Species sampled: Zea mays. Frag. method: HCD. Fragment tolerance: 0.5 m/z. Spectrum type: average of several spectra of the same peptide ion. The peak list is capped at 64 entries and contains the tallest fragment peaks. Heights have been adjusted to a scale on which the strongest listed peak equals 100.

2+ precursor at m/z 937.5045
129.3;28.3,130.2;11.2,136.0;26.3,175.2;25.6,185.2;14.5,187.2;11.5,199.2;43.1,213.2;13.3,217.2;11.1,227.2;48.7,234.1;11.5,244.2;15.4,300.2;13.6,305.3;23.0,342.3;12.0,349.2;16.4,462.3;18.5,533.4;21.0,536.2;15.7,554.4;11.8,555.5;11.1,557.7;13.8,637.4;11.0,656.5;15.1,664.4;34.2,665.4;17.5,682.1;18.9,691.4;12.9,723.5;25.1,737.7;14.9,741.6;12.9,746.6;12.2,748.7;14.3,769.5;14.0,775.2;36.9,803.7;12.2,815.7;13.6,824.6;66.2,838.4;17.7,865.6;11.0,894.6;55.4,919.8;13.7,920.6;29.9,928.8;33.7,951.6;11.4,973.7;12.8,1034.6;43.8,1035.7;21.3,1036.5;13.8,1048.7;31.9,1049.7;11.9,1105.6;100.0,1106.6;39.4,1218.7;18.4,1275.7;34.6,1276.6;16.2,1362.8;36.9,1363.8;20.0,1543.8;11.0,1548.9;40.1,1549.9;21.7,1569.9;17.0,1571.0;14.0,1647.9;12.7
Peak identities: a(2) = 199.2, y(2)-NH3 = 217.2, b(2) = 227.2, y(2) = 234.1, y(3) = 305.3, b(7) = 656.5, y(13) 2+ = 682.1, y(6) = 723.5, a(8) = 741.6, y(14) 2+ = 746.6, b(8) = 769.5, y(15) 2+ = 775.2, y(16)-H2O 2+ = 815.7, y(16) 2+ = 824.6, y(7) = 838.4, precursor-H2O 2+ = 928.8, y(8) = 951.6, y(9) = 1048.7, y(9) 13C = 1049.7, y(10) = 1105.6, y(10) 13C = 1106.6, y(11) = 1218.7, y(12) = 1275.7, y(12) 13C = 1276.6, y(13) = 1362.8, y(13) 13C = 1363.8, y(15) = 1548.9, y(15) 13C = 1549.9, b(15) = 1569.9, b(15) 13C = 1571.0, y(16) = 1647.9
Interpretation: LLVGESGIGPIDRFDASK
Estimated confidence: 99%
Mods: none | Matched intensity: 58% | Backbone bonds with an ion: 13 of 17 | Residues the ladder does not order: R13-D15, S17-K18